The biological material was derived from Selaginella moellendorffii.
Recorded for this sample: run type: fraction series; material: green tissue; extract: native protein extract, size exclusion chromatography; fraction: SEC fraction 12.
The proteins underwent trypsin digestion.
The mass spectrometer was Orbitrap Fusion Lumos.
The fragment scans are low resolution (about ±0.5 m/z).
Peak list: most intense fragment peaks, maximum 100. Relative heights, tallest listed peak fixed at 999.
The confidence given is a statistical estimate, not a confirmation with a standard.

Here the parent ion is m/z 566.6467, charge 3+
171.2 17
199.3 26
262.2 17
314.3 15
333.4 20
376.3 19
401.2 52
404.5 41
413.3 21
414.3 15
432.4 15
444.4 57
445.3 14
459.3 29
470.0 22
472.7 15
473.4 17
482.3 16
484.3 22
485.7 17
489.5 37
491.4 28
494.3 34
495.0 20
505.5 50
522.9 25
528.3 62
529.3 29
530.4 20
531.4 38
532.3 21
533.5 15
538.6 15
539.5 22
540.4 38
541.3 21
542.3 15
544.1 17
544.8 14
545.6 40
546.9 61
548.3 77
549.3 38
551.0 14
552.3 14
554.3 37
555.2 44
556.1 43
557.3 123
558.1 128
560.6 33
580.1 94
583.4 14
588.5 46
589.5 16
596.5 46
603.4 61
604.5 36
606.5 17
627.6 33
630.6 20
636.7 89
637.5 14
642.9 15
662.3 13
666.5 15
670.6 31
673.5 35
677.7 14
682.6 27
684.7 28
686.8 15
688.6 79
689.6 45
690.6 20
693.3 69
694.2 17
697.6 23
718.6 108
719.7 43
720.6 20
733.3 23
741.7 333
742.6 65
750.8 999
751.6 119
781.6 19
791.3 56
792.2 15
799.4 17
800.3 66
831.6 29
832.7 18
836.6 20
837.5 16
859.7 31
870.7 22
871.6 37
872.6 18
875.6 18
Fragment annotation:
b2 199.3
y5 489.5
b5 540.4
y11(2+) 580.1
y6 588.5
y6+i 589.5
y12(2+) 636.7
y14-H2O(2+) 741.7
y14(2+) 750.8
Best match: VVDLLNHM(ox)ATVLAASK
Conf.: confident, 99%
Chemical formula: C74H128N20O23S
Theoretical neutral mass: 1696.9182 Da
Error: +0.0 ppm
Intensity explained: 36%
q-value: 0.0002